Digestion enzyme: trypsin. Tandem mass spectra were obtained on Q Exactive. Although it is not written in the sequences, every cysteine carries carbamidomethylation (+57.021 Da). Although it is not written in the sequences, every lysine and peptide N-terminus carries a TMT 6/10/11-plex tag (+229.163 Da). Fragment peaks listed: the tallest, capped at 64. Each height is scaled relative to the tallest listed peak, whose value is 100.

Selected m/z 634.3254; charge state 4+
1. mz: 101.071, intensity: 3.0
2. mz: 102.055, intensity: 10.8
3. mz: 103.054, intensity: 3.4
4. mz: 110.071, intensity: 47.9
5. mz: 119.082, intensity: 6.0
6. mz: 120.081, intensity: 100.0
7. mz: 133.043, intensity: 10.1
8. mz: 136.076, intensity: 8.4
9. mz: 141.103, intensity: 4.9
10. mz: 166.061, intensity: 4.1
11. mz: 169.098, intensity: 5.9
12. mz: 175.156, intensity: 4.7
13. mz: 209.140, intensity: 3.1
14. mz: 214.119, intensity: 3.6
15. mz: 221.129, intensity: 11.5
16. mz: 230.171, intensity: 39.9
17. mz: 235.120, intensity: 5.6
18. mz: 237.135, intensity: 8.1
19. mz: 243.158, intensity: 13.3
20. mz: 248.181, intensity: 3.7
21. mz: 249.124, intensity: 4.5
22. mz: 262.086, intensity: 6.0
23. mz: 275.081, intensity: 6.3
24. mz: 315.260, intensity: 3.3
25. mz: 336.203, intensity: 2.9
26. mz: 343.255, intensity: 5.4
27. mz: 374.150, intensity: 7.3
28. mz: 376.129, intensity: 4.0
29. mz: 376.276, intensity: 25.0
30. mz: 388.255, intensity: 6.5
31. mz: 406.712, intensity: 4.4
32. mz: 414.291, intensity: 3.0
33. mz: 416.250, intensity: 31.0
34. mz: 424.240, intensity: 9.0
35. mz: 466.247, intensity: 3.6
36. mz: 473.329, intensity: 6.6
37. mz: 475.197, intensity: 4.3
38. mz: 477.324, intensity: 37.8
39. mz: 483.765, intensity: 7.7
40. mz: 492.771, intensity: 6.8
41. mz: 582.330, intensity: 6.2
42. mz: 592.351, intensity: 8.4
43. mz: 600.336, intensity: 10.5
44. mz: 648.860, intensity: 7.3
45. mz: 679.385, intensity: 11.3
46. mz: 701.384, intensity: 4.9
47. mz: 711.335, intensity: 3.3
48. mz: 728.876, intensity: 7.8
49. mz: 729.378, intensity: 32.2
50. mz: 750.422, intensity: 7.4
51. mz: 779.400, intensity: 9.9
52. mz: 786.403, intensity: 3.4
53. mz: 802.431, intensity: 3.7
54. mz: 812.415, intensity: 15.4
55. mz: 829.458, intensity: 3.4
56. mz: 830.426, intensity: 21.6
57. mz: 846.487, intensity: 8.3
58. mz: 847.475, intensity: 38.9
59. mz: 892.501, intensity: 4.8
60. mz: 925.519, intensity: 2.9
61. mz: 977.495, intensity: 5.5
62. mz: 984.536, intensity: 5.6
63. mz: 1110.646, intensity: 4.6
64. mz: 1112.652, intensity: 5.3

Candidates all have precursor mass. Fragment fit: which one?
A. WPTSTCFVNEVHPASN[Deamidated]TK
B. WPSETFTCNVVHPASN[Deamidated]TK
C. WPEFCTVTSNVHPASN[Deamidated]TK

B - WPSETFTCNVVHPASN[Deamidated]TK.

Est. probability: 99%
Assigned peaks: 102.055 is imm(E); 110.071 is imm(H); 120.081 is imm(F); 133.043 is imm(C(cam)); 141.103 is internal-PA-CO; 169.098 is internal-PA; 209.140 is internal-VH-CO; 214.119 is internal-NV; 221.129 is internal-TF-CO; 230.171 is cleaved tag; 235.120 is internal-HP; 237.135 is internal-VH; 249.124 is internal-TF; 262.086 is internal-TC; 275.081 is internal-CN; 336.203 is internal-VVH; 374.150 is internal-CNV; 376.129 is internal-TCN; 376.276 is y1; 388.255 is a1; 416.250 is b1; 424.240 is y6++; 475.197 is internal-TCNV; 477.324 is y2; 483.765 is y7-H2O++; 492.771 is y7++; 582.330 is b3-H2O; 592.351 is y3; 600.336 is b3; 648.860 is y10++; 679.385 is y4; 701.384 is a4; 728.876 is y11++; 729.378 is b4; 750.422 is y5; 779.400 is y12++; 802.431 is a5; 812.415 is b5-H2O; 829.458 is y6-H2O; 830.426 is b5; 847.475 is y6; 977.495 is b6; 984.536 is y7